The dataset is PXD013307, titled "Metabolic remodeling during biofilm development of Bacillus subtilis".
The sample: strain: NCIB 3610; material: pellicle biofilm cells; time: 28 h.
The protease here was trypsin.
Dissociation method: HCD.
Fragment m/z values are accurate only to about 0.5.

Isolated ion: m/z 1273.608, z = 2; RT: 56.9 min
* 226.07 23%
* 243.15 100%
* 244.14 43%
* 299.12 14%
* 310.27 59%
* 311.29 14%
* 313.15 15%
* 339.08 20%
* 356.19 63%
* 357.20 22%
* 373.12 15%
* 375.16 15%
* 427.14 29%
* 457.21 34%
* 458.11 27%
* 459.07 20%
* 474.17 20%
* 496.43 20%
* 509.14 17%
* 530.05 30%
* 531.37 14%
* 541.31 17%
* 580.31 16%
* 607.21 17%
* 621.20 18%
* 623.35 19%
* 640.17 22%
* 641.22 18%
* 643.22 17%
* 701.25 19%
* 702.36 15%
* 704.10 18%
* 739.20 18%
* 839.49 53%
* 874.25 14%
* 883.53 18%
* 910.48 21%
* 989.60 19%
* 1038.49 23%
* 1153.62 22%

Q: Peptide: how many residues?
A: It has 20 residues.

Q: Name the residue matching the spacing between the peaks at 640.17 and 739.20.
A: A residue mass of 99.07, that of valine (V), matches the observed gap of 99.03.

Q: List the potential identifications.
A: NQLANVVEWEEFRDDMIFYK
Confidence in the match: confident, 99%

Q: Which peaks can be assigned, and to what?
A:
ion	m/z
y2+ +YK	310.27
y3+ +F	457.21
y5+ +MI	701.25
b2+ +NQ	243.15
b3+ +L	356.19
b4+ +A	427.14
b5+ +N	541.31
b6+ +V	640.17
b7+ +V	739.20
b2-NH3+	226.07
b3-NH3+	339.08
b6-NH3+	623.35
b3+ iso1	357.20